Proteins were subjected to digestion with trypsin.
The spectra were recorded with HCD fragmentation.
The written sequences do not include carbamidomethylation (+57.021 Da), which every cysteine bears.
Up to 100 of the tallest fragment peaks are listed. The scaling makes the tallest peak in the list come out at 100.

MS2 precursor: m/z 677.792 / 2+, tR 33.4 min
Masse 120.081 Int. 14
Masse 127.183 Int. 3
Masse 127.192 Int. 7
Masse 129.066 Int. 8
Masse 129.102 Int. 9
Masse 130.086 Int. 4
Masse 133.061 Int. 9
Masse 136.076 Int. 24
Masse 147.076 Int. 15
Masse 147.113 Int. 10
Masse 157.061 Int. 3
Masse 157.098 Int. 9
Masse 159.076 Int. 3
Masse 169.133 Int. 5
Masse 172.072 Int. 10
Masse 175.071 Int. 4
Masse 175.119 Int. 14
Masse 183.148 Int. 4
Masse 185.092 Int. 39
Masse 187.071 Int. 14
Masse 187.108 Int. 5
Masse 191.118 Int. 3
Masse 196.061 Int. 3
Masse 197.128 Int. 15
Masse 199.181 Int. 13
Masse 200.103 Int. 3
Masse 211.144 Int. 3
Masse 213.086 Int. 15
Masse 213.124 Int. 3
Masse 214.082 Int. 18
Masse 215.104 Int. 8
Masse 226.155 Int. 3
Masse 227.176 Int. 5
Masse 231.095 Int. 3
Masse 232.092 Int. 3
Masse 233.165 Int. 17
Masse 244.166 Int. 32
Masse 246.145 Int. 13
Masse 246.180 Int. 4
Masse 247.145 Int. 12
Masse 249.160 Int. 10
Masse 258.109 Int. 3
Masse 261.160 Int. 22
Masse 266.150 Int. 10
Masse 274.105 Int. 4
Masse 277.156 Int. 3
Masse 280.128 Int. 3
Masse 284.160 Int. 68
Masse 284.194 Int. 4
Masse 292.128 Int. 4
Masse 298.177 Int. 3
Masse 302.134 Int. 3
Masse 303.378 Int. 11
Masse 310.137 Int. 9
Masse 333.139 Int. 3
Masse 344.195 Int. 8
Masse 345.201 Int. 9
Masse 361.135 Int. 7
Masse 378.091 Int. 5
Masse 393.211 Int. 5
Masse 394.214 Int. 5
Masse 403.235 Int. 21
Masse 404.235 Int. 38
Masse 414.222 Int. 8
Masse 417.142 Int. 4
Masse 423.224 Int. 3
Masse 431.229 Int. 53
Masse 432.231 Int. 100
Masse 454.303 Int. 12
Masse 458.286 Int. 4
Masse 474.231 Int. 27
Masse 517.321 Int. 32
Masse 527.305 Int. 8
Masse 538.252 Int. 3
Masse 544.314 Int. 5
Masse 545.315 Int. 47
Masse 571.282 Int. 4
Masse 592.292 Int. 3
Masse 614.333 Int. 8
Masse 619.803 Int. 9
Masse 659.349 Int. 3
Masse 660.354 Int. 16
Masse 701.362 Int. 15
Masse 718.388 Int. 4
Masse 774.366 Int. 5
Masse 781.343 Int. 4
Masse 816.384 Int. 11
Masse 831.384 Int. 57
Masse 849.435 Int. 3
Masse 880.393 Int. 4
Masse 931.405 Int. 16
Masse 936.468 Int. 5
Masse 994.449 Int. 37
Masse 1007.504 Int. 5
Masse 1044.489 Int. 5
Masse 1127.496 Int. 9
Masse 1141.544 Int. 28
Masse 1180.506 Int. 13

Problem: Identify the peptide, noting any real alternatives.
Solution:
1. SSGEYGCCPLPK - near certain, 99%

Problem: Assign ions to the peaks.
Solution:
- y7, 831.384
- y8, 994.449
- y2, 244.166
- immonium Y, 136.076
- b3-H2O, 214.082
- a2, 147.076
- y10, 1180.506
- y4, 454.303
- y1, 147.113
- y1-H2O, 129.102
- y5, 614.333
- b4, 361.135
- y6, 774.366
- internal GCC, 378.091
- b2, 175.071
- internal SGE, 274.105
- y1-NH3, 130.086
- b2-H2O, 157.061
- b3, 232.092
- y2-H2O, 226.155
- a4, 333.139

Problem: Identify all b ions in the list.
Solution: b2, b3 and b4.

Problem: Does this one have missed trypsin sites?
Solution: Zero.